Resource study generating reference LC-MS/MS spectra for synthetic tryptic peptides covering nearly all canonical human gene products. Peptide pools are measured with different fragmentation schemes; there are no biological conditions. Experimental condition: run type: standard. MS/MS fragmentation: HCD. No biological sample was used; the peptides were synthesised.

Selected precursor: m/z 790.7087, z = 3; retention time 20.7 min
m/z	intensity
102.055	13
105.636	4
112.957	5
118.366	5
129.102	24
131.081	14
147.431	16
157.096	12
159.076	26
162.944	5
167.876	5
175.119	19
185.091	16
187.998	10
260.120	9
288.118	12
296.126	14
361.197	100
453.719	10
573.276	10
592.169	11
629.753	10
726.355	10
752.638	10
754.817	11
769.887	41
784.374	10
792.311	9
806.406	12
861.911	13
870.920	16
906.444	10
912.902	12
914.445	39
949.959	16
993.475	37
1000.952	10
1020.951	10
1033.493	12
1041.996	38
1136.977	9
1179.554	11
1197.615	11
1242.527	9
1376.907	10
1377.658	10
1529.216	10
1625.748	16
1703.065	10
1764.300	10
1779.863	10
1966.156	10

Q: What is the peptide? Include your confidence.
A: TGEPSASSDSTGKPRQPNPDWR 0.99

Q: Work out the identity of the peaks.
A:
ion	m/z
imm E	102.06
a2	131.08
internal PS-CO	157.10
b2	159.08
y1	175.12
internal PS	185.09
a3	260.12
b3	288.12
y2	361.20
y4	573.28
y13 2+	769.89
y6	784.37
y15-H2O 2+	861.91
y15 2+	870.92
y16 2+	914.45
y17 2+	949.96
y18 2+	993.48
y19-NH3 2+	1033.49
y19 2+	1042.00

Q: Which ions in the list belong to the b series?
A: b2 and b3.

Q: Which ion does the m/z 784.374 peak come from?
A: It is y6 at m/z 784.374: the last 6 residues (PNPDWR), charge 1+.

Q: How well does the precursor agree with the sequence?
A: m/z (calc) = 790.7071; error = +2.0 ppm.